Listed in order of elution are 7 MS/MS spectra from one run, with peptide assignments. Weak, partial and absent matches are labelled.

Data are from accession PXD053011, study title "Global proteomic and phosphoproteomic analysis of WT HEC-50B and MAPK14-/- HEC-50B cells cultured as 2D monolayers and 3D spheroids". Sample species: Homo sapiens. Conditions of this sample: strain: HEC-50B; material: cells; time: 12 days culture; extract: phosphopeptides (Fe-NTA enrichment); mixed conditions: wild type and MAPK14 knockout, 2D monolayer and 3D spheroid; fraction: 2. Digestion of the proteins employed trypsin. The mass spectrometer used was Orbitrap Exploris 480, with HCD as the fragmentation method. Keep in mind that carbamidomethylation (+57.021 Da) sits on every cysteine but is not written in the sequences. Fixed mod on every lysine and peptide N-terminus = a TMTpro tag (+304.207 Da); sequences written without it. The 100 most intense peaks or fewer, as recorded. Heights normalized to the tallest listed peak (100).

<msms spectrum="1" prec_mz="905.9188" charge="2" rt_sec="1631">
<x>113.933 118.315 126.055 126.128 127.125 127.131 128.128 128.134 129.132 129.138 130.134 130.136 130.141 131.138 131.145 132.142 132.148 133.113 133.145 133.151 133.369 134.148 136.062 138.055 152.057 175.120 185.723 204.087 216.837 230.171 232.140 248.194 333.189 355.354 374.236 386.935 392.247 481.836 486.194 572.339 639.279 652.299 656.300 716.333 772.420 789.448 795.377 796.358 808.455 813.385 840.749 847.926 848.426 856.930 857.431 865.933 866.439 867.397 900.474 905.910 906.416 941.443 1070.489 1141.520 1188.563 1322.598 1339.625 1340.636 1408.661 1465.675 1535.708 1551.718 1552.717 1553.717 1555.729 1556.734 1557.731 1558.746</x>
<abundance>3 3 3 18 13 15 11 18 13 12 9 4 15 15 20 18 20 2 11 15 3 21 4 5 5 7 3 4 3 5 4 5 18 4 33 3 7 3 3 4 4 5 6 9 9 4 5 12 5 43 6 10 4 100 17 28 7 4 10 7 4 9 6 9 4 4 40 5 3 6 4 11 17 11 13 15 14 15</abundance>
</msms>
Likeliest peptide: S[+79.9663]PTAEQPPGGGDSAR (prob. 0.99)
Mass error: +0.6 ppm; Cleavage: one end was not made by the enzyme
Assigned peaks:
175.120  y1
333.189  y3
716.333  y8
813.385  y9
941.443  y10
1070.489  y11
1141.520  y12
1339.625  y14
795.377  y9-H2O
796.358  y9-NH3
1322.598  y14-NH3
572.339  b3-H3PO4
652.299  b3-H2O
772.420  b5-H3PO4
900.474  b6-H3PO4
856.930  parent-H3PO4^2
126.128  tag reporter
127.125  tag reporter
127.131  tag reporter
128.128  tag reporter
128.134  tag reporter
129.132  tag reporter
129.138  tag reporter
130.134  tag reporter
130.136  tag reporter
130.141  tag reporter
131.138  tag reporter
131.145  tag reporter
132.142  tag reporter
132.148  tag reporter
133.145  tag reporter
133.151  tag reporter
134.148  tag reporter
857.431  parent-H3PO4^2+i
1340.636  y14+i

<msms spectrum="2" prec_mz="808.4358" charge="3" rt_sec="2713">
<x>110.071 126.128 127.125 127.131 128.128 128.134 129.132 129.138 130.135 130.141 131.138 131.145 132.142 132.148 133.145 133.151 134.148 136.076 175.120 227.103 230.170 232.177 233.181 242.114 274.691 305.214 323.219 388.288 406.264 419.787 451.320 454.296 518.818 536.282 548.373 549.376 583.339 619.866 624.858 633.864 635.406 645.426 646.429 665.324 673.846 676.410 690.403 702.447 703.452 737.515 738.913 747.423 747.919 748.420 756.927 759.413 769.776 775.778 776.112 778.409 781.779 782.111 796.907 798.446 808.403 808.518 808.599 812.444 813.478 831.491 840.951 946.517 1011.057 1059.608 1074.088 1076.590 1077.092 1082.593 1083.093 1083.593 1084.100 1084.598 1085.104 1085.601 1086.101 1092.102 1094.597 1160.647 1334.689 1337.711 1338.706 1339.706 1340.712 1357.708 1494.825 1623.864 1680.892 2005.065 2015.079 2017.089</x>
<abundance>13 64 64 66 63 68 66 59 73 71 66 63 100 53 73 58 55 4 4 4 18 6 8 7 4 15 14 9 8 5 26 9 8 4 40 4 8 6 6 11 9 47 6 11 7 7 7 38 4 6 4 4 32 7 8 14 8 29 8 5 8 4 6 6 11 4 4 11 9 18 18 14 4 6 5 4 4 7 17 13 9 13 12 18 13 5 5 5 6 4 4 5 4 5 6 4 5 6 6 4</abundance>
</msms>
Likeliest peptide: TKS[+79.9663]EETLDEGPPK (prob. 0.99)
Mass error: +1.7 ppm; Cleavage: one end was not made by the enzyme
Assigned peaks:
451.320  y1
548.373  y2
274.691  y2^2
645.426  y3
323.219  y3^2
702.447  y4
831.491  y5
946.517  y6
1059.608  y7
1160.647  y8
406.264  b1
419.787  b2^2
796.907  b8^2
813.478  y5-H2O
454.296  b3-H3PO4^2
518.818  b4-H3PO4^2
583.339  b5-H3PO4^2
633.864  b6-H3PO4^2
673.846  b6-H2O^2
690.403  b7-H3PO4^2
1494.825  b8-H3PO4
747.919  b8-H3PO4^2
1623.864  b9-H3PO4
812.444  b9-H3PO4^2
1680.892  b10-H3PO4
840.951  b10-H3PO4^2
775.778  parent-H3PO4^3
305.214  tag ion
126.128  tag reporter
127.125  tag reporter
127.131  tag reporter
128.128  tag reporter
128.134  tag reporter
129.132  tag reporter
129.138  tag reporter
130.135  tag reporter
130.141  tag reporter
131.138  tag reporter
131.145  tag reporter
132.142  tag reporter
132.148  tag reporter
133.145  tag reporter
133.151  tag reporter
134.148  tag reporter
549.376  y2+i
646.429  y3+i
703.452  y4+i
748.420  b8-H3PO4^2+i
776.112  parent-H3PO4^3+i

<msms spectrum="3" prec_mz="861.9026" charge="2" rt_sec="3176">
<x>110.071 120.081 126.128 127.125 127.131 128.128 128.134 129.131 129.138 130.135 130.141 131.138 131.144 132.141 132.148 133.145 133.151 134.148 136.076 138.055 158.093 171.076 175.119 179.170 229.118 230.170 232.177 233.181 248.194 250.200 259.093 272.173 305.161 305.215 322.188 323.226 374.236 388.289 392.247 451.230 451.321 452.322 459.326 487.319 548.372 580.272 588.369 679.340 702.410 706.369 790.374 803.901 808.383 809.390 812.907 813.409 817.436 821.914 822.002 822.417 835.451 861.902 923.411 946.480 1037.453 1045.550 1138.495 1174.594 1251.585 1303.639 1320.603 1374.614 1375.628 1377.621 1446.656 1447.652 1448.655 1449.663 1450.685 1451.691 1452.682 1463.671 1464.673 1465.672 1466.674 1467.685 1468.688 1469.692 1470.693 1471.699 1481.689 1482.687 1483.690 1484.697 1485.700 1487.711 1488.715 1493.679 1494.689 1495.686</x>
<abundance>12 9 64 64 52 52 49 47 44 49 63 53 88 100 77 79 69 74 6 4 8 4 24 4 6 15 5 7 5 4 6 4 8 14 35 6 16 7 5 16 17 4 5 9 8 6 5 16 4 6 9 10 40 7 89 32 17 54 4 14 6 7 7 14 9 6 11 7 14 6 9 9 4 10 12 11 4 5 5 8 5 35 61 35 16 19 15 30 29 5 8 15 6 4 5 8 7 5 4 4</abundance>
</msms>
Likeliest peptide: S[+79.9663]LTNDEVEEFR (prob. 0.99)
Mass error: +4.2 ppm; Cleavage: one end was not made by the enzyme
Assigned peaks:
175.119  y1
322.188  y2
451.230  y3
580.272  y4
679.340  y5
808.383  y6
923.411  y7
1037.453  y8
1138.495  y9
1251.585  y10
158.093  y1-NH3
305.161  y2-NH3
790.374  y6-H2O
487.319  b2-H3PO4
588.369  b3-H3PO4
702.410  b4-H3PO4
817.436  b5-H3PO4
946.480  b6-H3PO4
1045.550  b7-H3PO4
1174.594  b8-H3PO4
1303.639  b9-H3PO4
812.907  parent-H3PO4^2
861.902  parent^2
229.118  int(EV)
259.093  int(EE)
120.081  immonium F
305.215  tag ion
126.128  tag reporter
127.125  tag reporter
127.131  tag reporter
128.128  tag reporter
128.134  tag reporter
129.131  tag reporter
129.138  tag reporter
130.135  tag reporter
130.141  tag reporter
131.138  tag reporter
131.144  tag reporter
132.141  tag reporter
132.148  tag reporter
133.145  tag reporter
133.151  tag reporter
134.148  tag reporter
809.390  y6+i
813.409  parent-H3PO4^2+i

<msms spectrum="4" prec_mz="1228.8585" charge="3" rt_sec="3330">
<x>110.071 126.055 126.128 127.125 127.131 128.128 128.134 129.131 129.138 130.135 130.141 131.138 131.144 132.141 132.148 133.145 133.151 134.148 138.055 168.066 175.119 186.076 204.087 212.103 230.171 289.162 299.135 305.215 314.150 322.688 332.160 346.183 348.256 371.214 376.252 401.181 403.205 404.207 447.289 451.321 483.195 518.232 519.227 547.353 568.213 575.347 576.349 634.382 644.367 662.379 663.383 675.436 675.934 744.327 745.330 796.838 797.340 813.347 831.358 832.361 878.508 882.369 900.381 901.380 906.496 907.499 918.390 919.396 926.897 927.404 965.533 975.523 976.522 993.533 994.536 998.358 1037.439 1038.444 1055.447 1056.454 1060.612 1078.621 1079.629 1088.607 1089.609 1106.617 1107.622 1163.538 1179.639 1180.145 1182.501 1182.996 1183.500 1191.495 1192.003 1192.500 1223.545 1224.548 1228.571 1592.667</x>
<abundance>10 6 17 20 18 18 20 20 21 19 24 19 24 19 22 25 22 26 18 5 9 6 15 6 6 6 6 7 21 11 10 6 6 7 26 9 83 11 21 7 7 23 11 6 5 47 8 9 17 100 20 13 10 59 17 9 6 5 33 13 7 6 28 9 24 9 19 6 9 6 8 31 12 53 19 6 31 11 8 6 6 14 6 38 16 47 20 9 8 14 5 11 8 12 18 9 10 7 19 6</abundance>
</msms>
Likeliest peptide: AAQSPFSIPNS[+79.9663]SSGPYGSQDSVHS[+79.9663]SPEDGGGGR via the M+1 peak (prob. 0.15) or AAQSPFSIPNS[+79.9663]SSGPYGSQDSVHSS[+79.9663]PEDGGGGR via the M+1 peak (prob. 0.10) or AAQSPFSIPNSS[+79.9663]SGPYGSQDSVHS[+79.9663]SPEDGGGGR via the M+1 peak (prob. 0.10) or AAQSPFSIPNSSSGPYGS[+79.9663]QDSVHS[+79.9663]SPEDGGGGR via the M+1 peak (prob. 0.10)
Localization is not certain.
Assigned peaks (top candidate):
175.119  y1
289.162  y3
346.183  y4
403.205  y5
518.232  y6
744.327  y8
831.358  y9
998.358  y10
568.213  y11^2
376.252  b1
447.289  b2
575.347  b3
662.379  b4
906.496  b6
993.533  b7
1106.617  b8
813.347  y9-H2O
900.381  y10-H3PO4
1037.439  y11-H3PO4
519.227  y11-H3PO4^2
1223.545  y13-H3PO4
644.367  b4-H2O
975.523  b7-H2O
1088.607  b8-H2O
348.256  a1
547.353  a3
634.382  a4
878.508  a6
965.533  a7
1078.621  a8
212.103  int(PN)
314.150  int(SPF-H2O)
332.160  int(SPF)
110.071  immonium H
305.215  tag ion
126.128  tag reporter
127.125  tag reporter
127.131  tag reporter
128.128  tag reporter
128.134  tag reporter
129.131  tag reporter
129.138  tag reporter
130.135  tag reporter
130.141  tag reporter
131.138  tag reporter
131.144  tag reporter
132.141  tag reporter
132.148  tag reporter
133.145  tag reporter
133.151  tag reporter
134.148  tag reporter
404.207  y5+i
576.349  b3+i
663.383  b4+i
745.330  y8+i
832.361  y9+i
901.380  y10-H3PO4+i
907.499  b6+i
976.522  b7-H2O+i
994.536  b7+i
1038.444  y11-H3PO4+i
1079.629  a8+i
1089.609  b8-H2O+i
1107.622  b8+i
1224.548  y13-H3PO4+i

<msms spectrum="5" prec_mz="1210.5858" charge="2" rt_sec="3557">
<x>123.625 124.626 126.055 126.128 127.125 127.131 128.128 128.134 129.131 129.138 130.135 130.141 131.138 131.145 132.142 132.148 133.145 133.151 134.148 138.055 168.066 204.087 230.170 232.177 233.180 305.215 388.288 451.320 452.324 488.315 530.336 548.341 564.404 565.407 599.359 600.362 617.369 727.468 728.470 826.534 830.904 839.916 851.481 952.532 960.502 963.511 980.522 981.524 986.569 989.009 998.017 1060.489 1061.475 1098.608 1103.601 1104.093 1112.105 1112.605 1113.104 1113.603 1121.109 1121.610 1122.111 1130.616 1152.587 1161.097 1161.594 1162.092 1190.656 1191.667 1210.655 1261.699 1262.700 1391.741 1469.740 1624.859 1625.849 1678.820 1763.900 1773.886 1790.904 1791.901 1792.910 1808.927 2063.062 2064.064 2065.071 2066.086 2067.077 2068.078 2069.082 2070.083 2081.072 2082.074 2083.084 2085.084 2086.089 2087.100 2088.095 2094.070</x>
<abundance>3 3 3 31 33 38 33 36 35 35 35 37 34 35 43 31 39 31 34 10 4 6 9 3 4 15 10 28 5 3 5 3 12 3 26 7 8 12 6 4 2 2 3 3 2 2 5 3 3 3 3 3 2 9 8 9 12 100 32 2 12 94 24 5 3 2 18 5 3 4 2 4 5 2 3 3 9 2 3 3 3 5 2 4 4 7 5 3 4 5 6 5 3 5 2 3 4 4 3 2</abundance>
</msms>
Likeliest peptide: S[+79.9663]RS[+79.9663]PHEAGFCVYLK via the M+1 peak (prob. 0.90)
Assigned peaks:
451.320  y1
564.404  y2
727.468  y3
826.534  y4
986.569  y5
1190.656  y7
1261.699  y8
1624.859  y11
530.336  b2-H3PO4
1060.489  b6-H3PO4
1161.097  parent-H3PO4^2
305.215  tag ion
126.128  tag reporter
127.125  tag reporter
127.131  tag reporter
128.128  tag reporter
128.134  tag reporter
129.131  tag reporter
129.138  tag reporter
130.135  tag reporter
130.141  tag reporter
131.138  tag reporter
131.145  tag reporter
132.142  tag reporter
132.148  tag reporter
133.145  tag reporter
133.151  tag reporter
134.148  tag reporter
452.324  y1+i
565.407  y2+i
728.470  y3+i
1161.594  parent-H3PO4^2+i
1162.092  parent-H3PO4^2+2i
1191.667  y7+i
1262.700  y8+i

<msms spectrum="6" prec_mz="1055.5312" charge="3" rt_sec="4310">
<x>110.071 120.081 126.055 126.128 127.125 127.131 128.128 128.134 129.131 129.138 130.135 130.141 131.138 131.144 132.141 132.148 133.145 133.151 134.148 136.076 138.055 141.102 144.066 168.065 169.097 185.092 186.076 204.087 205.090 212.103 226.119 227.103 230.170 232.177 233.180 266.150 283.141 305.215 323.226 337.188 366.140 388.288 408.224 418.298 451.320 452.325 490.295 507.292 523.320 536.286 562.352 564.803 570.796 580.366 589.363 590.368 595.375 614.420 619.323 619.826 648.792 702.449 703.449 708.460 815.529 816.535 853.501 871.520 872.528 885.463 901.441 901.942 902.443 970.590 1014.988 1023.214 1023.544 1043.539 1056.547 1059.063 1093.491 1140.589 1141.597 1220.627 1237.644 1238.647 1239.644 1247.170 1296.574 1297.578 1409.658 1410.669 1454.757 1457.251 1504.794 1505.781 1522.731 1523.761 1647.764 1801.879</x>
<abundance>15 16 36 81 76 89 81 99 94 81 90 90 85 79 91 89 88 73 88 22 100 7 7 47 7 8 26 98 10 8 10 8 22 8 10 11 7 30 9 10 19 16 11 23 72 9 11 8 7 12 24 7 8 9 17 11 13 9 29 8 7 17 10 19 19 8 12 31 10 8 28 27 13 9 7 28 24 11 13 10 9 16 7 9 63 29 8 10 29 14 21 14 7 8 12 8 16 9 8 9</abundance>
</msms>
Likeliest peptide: GQVIIIS[+79.9663]DSDDDDDERILSLEK via the M+1 peak (prob. 0.60) or GQVIIISDS[+79.9663]DDDDDERILSLEK via the M+1 peak (prob. 0.30)
Localization is not certain.
Assigned peaks (top candidate):
451.320  y1
580.366  y2
490.295  b2
589.363  b3
702.449  b4
815.529  b5
562.352  y2-H2O
305.215  tag ion
126.128  tag reporter
127.125  tag reporter
127.131  tag reporter
128.128  tag reporter
128.134  tag reporter
129.131  tag reporter
129.138  tag reporter
130.135  tag reporter
130.141  tag reporter
131.138  tag reporter
131.144  tag reporter
132.141  tag reporter
132.148  tag reporter
133.145  tag reporter
133.151  tag reporter
134.148  tag reporter
452.325  y1+i
590.368  b3+i
703.449  b4+i
816.535  b5+i

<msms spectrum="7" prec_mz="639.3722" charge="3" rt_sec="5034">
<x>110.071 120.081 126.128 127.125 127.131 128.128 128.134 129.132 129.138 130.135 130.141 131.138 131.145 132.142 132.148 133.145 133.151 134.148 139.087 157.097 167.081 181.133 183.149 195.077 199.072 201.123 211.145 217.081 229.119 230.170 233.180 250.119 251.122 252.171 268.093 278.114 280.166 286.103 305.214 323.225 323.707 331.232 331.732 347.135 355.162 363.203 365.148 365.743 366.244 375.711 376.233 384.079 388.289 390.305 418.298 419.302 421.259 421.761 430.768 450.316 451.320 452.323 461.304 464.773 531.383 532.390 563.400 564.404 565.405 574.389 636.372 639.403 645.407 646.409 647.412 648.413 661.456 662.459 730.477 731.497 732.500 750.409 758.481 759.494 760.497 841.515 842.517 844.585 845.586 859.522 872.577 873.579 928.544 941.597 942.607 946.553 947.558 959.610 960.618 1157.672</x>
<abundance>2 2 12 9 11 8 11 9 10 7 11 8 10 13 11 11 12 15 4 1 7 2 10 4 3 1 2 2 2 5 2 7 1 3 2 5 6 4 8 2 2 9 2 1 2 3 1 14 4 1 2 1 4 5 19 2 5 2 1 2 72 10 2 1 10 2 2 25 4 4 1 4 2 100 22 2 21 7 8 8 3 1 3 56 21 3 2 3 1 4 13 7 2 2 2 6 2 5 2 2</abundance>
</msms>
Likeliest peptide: ILDLISES[+79.9663]PIK (prob. 0.99)
Mass error: +1.0 ppm; Cleavage: one end was not made by the enzyme
Assigned peaks:
451.320  y1
564.404  y2
661.456  y3
331.232  y3^2
418.298  b1
531.383  b2
646.409  b3
759.494  b4
872.577  b5
959.610  b6
730.477  y4-H3PO4
365.743  y4-H3PO4^2
859.522  y5-H3PO4
946.553  y6-H3PO4
941.597  b6-H2O
1157.672  b8-H3PO4
390.305  a1
731.497  a4
844.585  a5
183.149  int(PI-CO)
199.072  int(SE-H2O)
201.123  int(IS)
211.145  int(PI)
217.081  int(SE)
229.119  int(LD)
384.079  int(SES[+79.9663])
305.214  tag ion
126.128  tag reporter
127.125  tag reporter
127.131  tag reporter
128.128  tag reporter
128.134  tag reporter
129.132  tag reporter
129.138  tag reporter
130.135  tag reporter
130.141  tag reporter
131.138  tag reporter
131.145  tag reporter
132.142  tag reporter
132.148  tag reporter
133.145  tag reporter
133.151  tag reporter
134.148  tag reporter
331.732  y3^2+i
366.244  y4-H3PO4^2+i
419.302  b1+i
452.323  y1+i
532.390  b2+i
565.405  y2+i
647.412  b3+i
648.413  b3+2i
662.459  y3+i
732.500  a4+i
760.497  b4+i
845.586  a5+i
873.579  b5+i
942.607  b6-H2O+i
947.558  y6-H3PO4+i
960.618  b6+i